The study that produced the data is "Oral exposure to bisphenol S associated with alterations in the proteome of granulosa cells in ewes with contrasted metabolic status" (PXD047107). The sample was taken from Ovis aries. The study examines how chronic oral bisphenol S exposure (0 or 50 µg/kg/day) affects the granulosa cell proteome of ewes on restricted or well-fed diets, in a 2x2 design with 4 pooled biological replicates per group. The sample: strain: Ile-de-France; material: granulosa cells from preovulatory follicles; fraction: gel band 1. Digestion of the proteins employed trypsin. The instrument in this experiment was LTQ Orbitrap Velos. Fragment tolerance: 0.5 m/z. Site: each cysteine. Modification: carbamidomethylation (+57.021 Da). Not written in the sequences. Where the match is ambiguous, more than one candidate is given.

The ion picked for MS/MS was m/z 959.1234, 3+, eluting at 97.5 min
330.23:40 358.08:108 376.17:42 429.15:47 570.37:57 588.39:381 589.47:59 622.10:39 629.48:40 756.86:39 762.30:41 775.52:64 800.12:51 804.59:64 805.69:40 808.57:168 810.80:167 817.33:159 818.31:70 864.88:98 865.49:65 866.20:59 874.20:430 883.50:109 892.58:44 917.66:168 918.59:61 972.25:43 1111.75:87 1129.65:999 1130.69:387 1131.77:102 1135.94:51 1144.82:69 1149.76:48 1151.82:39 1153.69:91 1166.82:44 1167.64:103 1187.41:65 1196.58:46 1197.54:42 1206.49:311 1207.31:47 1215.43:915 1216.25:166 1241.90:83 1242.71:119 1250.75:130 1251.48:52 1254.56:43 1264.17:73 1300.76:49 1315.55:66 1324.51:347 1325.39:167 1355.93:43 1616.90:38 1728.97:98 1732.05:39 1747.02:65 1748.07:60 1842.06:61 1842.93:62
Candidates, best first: unknown